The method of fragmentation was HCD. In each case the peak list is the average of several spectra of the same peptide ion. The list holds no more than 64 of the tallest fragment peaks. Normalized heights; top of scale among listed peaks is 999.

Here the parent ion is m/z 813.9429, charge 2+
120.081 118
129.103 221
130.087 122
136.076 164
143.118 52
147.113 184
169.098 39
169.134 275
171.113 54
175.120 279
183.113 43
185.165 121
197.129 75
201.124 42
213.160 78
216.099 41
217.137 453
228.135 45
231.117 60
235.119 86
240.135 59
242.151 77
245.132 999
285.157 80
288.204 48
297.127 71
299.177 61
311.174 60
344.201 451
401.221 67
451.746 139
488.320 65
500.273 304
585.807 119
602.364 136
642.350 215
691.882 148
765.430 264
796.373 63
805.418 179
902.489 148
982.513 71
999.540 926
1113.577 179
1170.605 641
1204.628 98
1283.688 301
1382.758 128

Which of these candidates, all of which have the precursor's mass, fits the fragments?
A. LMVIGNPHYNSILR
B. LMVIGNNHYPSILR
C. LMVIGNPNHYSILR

Option A, LMVIGNPHYNSILR.

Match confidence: almost certain
Identified fragments: 136.076 is imm. Y, 143.118 is internal IG-CO, 171.113 is internal IG, 175.120 is y1, 183.113 is internal SI-H2O, 185.165 is internal VI-CO, 201.124 is internal SI, 213.160 is internal VI, 217.137 is a2, 231.117 is internal MV, 235.119 is internal PH, 245.132 is b2, 285.157 is internal IGN, 288.204 is y2, 344.201 is b3, 401.221 is internal MVIG, 451.746 is y7++, 488.320 is y4, 500.273 is y8++, 585.807 is y10++, 602.364 is y5, 642.350 is y11++, 691.882 is y12++, 765.430 is y6, 902.489 is y7, 982.513 is y8-NH3, 999.540 is y8, 1113.577 is y9, 1170.605 is y10, 1283.688 is y11, 1382.758 is y12